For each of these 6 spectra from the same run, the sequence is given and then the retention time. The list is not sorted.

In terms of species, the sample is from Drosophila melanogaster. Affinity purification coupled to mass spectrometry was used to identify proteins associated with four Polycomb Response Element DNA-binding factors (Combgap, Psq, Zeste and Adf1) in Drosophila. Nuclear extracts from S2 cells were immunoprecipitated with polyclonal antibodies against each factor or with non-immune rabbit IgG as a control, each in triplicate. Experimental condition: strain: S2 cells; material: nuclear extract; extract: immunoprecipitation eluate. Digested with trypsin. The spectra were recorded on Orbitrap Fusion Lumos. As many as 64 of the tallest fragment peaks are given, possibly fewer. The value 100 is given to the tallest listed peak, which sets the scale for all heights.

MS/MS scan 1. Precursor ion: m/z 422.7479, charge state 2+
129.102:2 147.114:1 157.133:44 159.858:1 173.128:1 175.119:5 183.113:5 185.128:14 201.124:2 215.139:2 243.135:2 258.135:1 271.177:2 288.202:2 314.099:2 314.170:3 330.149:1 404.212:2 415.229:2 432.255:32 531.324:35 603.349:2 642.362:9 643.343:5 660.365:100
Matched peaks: 157.13 a2, 173.13 internal-SL-CO, 175.12 y1, 183.11 internal-SL-H2O, 185.13 b2, 201.12 internal-SL, 215.14 internal-IE-CO, 243.14 internal-IE, 271.18 y2-NH3, 288.20 y2, 314.17 b3, 415.23 y4-NH3, 432.26 y4, 531.32 y5, 642.36 y6-H2O, 643.34 y6-NH3, 660.37 y6
Top candidate: AIEVGSLR, very high, 99%
Recorded at 29.5 min

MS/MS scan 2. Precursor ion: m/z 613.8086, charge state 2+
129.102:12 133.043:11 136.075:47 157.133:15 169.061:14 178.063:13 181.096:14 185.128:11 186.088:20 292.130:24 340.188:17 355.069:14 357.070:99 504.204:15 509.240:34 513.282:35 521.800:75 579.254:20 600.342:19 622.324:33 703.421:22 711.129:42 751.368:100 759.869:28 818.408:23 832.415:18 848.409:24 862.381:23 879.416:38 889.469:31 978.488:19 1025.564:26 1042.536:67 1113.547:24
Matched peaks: 129.10 y1-H2O, 136.08 immonium Y, 157.13 a2, 185.13 b2, 509.24 y4, 622.32 y5, 751.37 y6, 879.42 y7, 978.49 y8-CH4SO
Top candidate: LAYQELSM[+15.9949]QK, very high, 99%
Recorded at 27.5 min

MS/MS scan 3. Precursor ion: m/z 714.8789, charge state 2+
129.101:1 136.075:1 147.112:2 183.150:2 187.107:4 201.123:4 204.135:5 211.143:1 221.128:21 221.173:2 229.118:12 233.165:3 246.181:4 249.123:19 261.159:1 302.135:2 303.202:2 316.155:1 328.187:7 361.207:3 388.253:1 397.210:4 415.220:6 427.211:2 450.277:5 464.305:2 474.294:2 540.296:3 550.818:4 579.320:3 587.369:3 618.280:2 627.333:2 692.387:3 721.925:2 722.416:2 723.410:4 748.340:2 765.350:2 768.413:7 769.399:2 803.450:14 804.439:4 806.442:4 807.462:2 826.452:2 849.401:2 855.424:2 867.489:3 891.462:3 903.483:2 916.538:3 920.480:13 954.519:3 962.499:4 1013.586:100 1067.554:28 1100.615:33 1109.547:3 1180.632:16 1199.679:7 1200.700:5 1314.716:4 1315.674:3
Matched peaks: 129.10 y1-H2O, 147.11 y1, 187.11 y2-NH3, 204.14 y2, 221.13 a2, 249.12 b2, 303.20 y3, 450.28 y4, 579.32 y5, 692.39 y6, 806.44 y7, 920.48 y8, 1067.55 y9, 1109.55 b9-NH3, 1180.63 y10
Top candidate: TFIFNNLEFVGK, very high, 99%
Another precursor seems to contribute: LDVSPISEIIDVK, charge 2, m/z 714.40; its peaks: 229.12 b2, 246.18 y2, 328.19 b3, 361.21 y3, 415.22 b4, 474.29 y4, 803.45 y7, 916.54 y8, 954.52 b9, 1013.59 y9, 1100.62 y10, 1314.72 y12
Recorded at 64.8 min

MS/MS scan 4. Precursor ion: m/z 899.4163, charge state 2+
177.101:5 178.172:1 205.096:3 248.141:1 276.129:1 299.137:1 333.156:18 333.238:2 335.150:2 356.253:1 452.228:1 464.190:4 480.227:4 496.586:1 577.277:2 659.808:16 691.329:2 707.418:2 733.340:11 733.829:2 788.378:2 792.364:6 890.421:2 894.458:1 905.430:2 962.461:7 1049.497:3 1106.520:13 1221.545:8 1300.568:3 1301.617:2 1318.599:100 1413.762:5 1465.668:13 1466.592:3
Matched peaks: 177.10 a2, 205.10 b2, 333.16 b3, 335.15 y2, 452.23 a4, 464.19 y3, 480.23 b4, 577.28 b5, 659.81 y12 2+, 691.33 y5, 733.34 y13 2+, 788.38 y14-H2O 2+, 792.36 y6, 890.42 precursor-H2O 2+, 962.46 y8, 1049.50 y9, 1106.52 y10, 1221.55 b12, 1318.60 y12, 1465.67 y13
Top candidate: GFQFPDGSGITNIEC[+57.0215]R, very high, 99%
Recorded at 55.7 min

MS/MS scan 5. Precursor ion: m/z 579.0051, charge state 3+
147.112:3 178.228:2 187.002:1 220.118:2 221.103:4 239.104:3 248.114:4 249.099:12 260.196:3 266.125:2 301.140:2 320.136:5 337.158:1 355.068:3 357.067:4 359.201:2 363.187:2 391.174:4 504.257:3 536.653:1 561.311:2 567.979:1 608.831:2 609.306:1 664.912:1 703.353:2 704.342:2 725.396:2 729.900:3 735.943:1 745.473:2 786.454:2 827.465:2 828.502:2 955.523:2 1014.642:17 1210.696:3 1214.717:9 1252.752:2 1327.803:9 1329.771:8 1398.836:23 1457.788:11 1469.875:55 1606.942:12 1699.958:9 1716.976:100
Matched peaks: 147.11 y1, 248.11 b2-H2O, 249.10 b2-NH3, 260.20 y2, 266.13 b2, 320.14 b3-NH3, 337.16 b3, 391.17 b4-NH3, 504.26 b5-NH3, 608.83 b11-H2O 2+, 703.35 b7-H2O, 704.34 b7-NH3, 729.90 b13-NH3 2+, 1014.64 y8, 1214.72 y10, 1327.80 y11, 1398.84 y12, 1457.79 b13-H2O, 1469.88 y13, 1606.94 y14
Top candidate: QHAALAELRPFLQLK, very high, 99%
Recorded at 54.8 min

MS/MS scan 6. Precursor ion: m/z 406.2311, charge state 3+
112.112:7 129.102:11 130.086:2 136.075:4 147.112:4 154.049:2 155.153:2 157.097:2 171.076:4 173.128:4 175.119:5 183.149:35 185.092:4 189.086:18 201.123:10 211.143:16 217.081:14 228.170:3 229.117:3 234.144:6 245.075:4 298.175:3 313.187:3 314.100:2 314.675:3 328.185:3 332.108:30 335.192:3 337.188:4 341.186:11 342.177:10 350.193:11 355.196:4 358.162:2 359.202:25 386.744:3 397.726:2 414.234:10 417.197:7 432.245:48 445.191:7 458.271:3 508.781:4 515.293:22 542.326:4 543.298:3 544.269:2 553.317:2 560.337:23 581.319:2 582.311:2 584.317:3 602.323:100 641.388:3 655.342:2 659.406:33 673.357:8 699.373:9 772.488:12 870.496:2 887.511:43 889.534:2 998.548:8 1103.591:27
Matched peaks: 129.10 y1-H2O, 130.09 y1-NH3, 147.11 y1, 173.13 a2, 201.12 b2, 234.14 y2, 328.19 internal-DIV, 332.11 internal-SED, 335.19 y3, 358.16 internal-EDI, 386.74 y7 2+, 414.23 y4-H2O, 417.20 a4, 432.25 y4, 445.19 b4, 508.78 y9 2+, 542.33 y5-H2O, 543.30 y10-H2O 2+, 560.34 y5, 641.39 y6-H2O, 659.41 y6, 772.49 y7, 870.50 y8-NH3, 887.51 y8, 998.55 y9-H2O, 1103.59 y10
Top candidate: LSEDIVKPTSK, very high, 99%
Recorded at 21.1 min